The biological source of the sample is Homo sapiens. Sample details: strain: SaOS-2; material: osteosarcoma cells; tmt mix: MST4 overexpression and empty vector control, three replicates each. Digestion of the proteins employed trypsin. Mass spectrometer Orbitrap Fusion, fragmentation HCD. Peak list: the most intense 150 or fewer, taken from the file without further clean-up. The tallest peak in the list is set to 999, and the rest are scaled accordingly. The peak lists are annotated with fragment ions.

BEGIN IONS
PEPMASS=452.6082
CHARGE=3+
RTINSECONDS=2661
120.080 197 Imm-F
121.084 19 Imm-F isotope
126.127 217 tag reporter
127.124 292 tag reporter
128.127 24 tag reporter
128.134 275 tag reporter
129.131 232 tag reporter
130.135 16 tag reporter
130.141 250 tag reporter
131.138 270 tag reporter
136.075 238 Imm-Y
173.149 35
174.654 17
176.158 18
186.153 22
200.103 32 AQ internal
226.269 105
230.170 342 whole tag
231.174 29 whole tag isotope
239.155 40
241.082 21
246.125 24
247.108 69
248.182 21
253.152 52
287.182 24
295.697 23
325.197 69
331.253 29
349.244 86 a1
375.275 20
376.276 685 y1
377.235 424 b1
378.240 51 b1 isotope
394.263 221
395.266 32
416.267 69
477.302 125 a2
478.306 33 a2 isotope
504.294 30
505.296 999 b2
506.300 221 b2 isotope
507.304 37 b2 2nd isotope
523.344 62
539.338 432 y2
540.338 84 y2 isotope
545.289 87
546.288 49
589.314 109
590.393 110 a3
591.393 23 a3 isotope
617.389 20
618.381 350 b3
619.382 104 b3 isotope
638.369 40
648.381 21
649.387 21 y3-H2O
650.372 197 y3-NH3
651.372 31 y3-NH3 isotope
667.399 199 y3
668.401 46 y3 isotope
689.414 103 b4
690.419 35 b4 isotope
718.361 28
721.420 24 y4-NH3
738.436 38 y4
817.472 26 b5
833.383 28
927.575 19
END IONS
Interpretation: (+229.16)-FQIAQYK(+229.16), probability 99%
PTMs: a TMT 6/10/11-plex tag on the N-terminus and a TMT 6/10/11-plex tag on K7
Formula: C59[13C]8H104N12[15N]2O15
Calculated mass: 1354.8015 Da
Intensity explained: 83%
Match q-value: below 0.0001
Protein's organism: Homo sapiens
Observed mass: 1354.803 Da